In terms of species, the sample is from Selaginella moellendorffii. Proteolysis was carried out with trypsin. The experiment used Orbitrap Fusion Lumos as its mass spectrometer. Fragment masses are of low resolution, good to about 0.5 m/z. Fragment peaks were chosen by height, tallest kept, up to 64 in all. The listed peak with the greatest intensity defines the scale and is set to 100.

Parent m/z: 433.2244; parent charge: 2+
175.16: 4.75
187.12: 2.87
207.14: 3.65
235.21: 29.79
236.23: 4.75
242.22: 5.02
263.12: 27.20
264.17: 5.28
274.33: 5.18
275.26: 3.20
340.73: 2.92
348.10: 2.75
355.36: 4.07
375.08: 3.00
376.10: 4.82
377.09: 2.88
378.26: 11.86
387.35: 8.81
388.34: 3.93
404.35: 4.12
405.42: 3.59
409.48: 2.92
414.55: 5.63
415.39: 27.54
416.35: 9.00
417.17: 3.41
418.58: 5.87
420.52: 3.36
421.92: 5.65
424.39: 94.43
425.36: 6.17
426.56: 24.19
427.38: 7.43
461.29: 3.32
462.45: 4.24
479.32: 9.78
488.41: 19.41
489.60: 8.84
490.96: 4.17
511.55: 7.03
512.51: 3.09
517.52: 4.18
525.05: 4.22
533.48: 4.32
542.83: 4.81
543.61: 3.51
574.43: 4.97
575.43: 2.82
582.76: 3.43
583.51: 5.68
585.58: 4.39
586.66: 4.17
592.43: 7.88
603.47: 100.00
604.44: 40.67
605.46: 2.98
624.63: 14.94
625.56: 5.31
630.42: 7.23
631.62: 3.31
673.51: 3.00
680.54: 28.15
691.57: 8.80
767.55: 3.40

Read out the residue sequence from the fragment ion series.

The neutral mass is 864.434 Da for the 2+ precursor at m/z 433.2244.

y-ion series, C-terminus onward, starting at 19.018 (water plus a proton):
y1 175.16: +156.14 = R
y2 274.33: +99.17 = V
y3 387.35: +113.02 = L/I
y4 488.41: +101.06 = T
y5 603.47: +115.06 = D
Remainder from the last y ion to MH+: 261.97 = a gap that could be D + F, or D + M(+15.99), or M + M, or V + Y

b series, N-terminal end first, starting from the mass of a proton (1.007):
b2 263.12: +262.11 = a gap that could be D + F, or D + M(+15.99), or M + M, or V + Y
b3 378.26: +115.14 = D
b4 479.32: +101.06 = T
b5 592.43: +113.11 = L/I
b6 691.57: +99.14 = V
Last b ion to MH+ minus water: 155.86 = R

These singly charged ions give only part of the sequence: (262.11 Da)DTLVR. I and L are not distinguished.

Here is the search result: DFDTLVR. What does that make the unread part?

DF weighs 262.095, for the gap of 262.11.
The whole peptide comes to 864.434 Da, against 864.434 measured.

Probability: 99%
Ions assigned: 603.47 [y5] | 424.39 [precursor-H2O++] | 604.44 [y5 isotope] | 235.21 [a2] | 263.12 [b2] | 488.41 [y4] | 378.26 [b3] | 479.32 [b4] | 387.35 [y3] | 691.57 [b6] | 592.43 [b5] | 274.33 [y2] | 574.43 [b5-H2O] | 175.16 [y1] | 461.29 [b4-H2O] | 673.51 [b6-H2O]